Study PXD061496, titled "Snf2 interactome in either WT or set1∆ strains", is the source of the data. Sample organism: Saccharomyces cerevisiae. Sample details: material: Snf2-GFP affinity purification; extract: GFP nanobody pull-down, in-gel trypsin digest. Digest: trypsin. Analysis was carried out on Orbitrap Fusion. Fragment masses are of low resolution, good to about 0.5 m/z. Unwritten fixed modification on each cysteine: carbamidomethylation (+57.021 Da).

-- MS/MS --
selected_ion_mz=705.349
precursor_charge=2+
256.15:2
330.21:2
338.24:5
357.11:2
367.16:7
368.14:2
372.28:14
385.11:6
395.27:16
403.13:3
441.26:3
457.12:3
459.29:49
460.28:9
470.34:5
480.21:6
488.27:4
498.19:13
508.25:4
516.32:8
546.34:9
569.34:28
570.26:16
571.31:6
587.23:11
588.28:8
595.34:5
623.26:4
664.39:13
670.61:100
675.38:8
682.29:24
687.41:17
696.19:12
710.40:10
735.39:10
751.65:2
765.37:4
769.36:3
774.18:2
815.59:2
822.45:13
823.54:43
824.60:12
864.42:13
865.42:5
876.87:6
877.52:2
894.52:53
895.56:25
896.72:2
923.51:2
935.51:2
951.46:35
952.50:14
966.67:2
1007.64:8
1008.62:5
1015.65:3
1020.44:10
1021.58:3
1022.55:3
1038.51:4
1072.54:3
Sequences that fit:
1) EGSEIAIS(fo)SLGYR	0.45
2) EGSEIAISS(fo)LGYR	0.35
Observed mass: 1408.683 Da
Annotated peaks, assuming the first:
894.52  y8
823.54  y7
569.34  b6-H2O
895.56  y8 isotope
682.29  b7-H2O
395.27  y3
498.19  b5-H2O
824.60  y7 isotope
587.23  b6
710.40  y6
1007.64  y9
516.32  b5
385.11  b4-H2O
1008.62  y9 isotope
338.24  y2
595.34  y5
508.25  y4
488.27  a5
403.13  b4
1015.65  b10
1072.54  b11
877.52  y8-NH3
256.15  b3-H2O